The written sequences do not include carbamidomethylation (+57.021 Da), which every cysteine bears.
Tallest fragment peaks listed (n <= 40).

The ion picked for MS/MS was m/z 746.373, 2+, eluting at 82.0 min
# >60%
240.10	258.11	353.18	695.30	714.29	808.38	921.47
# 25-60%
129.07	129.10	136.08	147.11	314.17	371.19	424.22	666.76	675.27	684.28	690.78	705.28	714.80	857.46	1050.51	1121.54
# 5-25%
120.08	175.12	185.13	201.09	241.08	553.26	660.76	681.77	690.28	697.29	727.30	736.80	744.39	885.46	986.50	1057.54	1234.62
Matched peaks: y1 (147.11); y6 (695.30); y7 (808.38); y8 (921.47); y9 (1050.51); y10 (1121.54); y11 (1234.62); b2 (258.11); b3 (371.19); y1-H2O (129.10); y7-CH4SO (744.39); y9-CH4SO (986.50); y10-CH4SO (1057.54); b2-H2O (240.10); b2-NH3 (241.08); b3-H2O (353.18); b4-H2O (424.22); b5-H2O (553.26); internal LA (185.13); internal AE (201.09); internal LAE (314.17)
Sequence: EQLAEIITM(ox)ENGK
Chance of being right: 99%
PTMs: oxidation on M9; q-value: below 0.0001; Order not fixed by the main ion series: E1-Q2, T8-G12

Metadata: Sampled organism(s): Bacillus atrophaeus ATCC 9372. Conditions of this sample: strain: ATCC 9372; material: spores; extract: SDS-PAGE single band, trypsin digest. Peptides were produced with trypsin as the protease. The mass spectrometer used for acquisition was Q Exactive HF.